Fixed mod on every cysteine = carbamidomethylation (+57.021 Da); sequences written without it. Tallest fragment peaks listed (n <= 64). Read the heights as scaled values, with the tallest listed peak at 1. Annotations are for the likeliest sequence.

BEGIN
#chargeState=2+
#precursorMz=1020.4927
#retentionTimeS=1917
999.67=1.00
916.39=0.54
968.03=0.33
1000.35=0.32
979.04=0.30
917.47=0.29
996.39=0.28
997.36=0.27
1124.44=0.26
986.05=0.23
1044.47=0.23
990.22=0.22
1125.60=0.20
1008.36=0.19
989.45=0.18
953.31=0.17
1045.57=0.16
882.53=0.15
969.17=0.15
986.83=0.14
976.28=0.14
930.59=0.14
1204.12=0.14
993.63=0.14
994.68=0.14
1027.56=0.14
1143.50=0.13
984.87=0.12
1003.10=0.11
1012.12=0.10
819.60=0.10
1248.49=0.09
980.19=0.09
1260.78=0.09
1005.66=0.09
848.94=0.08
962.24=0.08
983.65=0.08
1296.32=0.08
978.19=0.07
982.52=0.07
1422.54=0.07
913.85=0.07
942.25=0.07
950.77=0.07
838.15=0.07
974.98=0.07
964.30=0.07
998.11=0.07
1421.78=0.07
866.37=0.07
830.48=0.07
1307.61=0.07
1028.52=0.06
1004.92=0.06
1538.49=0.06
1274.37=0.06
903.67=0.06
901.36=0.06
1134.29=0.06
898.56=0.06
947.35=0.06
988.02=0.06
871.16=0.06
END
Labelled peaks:
| m/z | ion |
|---|---|
| 916.39 | y8 |
| 1044.47 | y9 +Q |
| 1143.50 | y10 +V |
| 1421.78 | y12 +DY |
| 848.94 | y14++ +FQ |
| 996.39 | b8 |
| 1124.44 | b9 +Q |
| 1307.61 | a11 |
| 917.47 | y8 isotope |
| 1045.57 | y9 isotope |
| 1125.60 | b9 isotope |
Candidates:
#1 ITEFQDYVQPNMALENK	0.99
Modifications: none
Intensity explained: 25%
Bond coverage: 5 of 16
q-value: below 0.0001
Residues the ladder does not order: I1-E3, F4-Q5, D6-Y7, P10-K17

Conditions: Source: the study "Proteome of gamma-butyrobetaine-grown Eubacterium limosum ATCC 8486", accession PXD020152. organism=Eubacterium limosum. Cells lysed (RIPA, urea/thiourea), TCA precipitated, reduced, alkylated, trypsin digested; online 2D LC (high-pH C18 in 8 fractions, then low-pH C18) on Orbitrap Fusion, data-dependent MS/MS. Experimental condition: strain: ATCC 8486; genome: CP019962.1; material: cells; treatment: gamma-butyrobetaine as growth substrate; dose: 50 mM; medium: defined anaerobic low salt medium. The protein sample was treated with trypsin for digestion. The measurements were made on Orbitrap Fusion. The fragment scans are low resolution (about ±0.5 m/z).